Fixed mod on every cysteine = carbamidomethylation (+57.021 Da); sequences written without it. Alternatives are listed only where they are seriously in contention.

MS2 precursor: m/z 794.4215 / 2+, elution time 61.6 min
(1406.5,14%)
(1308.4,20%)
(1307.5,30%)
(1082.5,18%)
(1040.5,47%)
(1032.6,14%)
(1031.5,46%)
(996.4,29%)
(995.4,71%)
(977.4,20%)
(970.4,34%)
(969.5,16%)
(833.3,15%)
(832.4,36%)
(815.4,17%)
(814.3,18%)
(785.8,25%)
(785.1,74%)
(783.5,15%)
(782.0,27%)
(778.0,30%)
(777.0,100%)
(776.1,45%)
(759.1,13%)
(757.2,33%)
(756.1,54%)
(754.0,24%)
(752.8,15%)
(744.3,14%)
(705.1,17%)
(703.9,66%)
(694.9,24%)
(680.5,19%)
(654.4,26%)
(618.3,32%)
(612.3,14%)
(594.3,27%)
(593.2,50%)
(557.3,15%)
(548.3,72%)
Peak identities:
548.3,y4
1031.5,y9
680.5,y13^2
557.3,b6
654.4,b7 +P
1040.5,b11
785.1,parent-H2O^2
1032.6,y9+i
What it could be:
1. DIIAGSPDTAVPLYR, probability 0.90
Formula: C71H114N18O23
Calculated mass: 1586.8304 Da
Matched intensity: 24%
Bonds covered: 4 of 14
Precursor neutral mass: 1586.828 Da

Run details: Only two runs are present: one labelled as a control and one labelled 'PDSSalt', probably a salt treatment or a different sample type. The peptides result from digestion with trypsin. Ion dissociation was performed by CID. The fragment scans are low resolution (about ±0.5 m/z).